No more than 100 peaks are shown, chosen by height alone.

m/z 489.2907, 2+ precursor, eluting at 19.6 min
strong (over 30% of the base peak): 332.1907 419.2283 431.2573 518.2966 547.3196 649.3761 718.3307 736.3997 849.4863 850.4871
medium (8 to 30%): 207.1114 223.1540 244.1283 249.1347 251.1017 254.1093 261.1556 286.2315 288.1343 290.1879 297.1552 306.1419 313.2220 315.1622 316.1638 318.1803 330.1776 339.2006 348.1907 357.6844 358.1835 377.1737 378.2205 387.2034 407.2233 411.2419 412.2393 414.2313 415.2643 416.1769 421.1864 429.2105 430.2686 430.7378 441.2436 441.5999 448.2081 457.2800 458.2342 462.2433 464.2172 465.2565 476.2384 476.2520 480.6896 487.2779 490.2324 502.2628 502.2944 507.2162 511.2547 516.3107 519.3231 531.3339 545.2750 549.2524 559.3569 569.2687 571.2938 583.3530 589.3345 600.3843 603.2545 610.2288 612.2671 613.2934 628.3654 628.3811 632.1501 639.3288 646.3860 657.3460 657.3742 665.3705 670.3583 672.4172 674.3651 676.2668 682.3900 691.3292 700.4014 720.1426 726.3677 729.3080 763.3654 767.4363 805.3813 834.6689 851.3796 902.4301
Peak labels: y2 +NK (261.1556), y3 +A (332.1907), y4 +V (431.2573), y5 +A (502.2944), y6 +F (649.3761), y7 +S (736.3997), y8 +L (849.4863), b5 (547.3196), b6 +V (646.3860), y2-NH3 (244.1283), y3-NH3 (315.1622), y4-NH3 (414.2313), b6-H2O (628.3811), b7-NH3 (700.4014), a5 (519.3231), internal SFA-H2O (288.1343), internal SFA (306.1419), internal FAV (318.1803), internal LSF-H2O (330.1776), internal LSF (348.1907), internal LSFA (419.2283), y8 13C (850.4871)
Candidate: KLSFAVANK (confidence 99%)
PTMs: none | Calculated monoisotopic mass: 976.5706 Da | Precursor error: -3.8 ppm | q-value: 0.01 | Measured neutral mass: 976.567 Da | Residues whose order the peaks leave open: N8-K9

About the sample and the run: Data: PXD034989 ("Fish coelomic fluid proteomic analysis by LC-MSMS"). Digestion protease: trypsin. For these measurements the instrument was timsTOF Pro.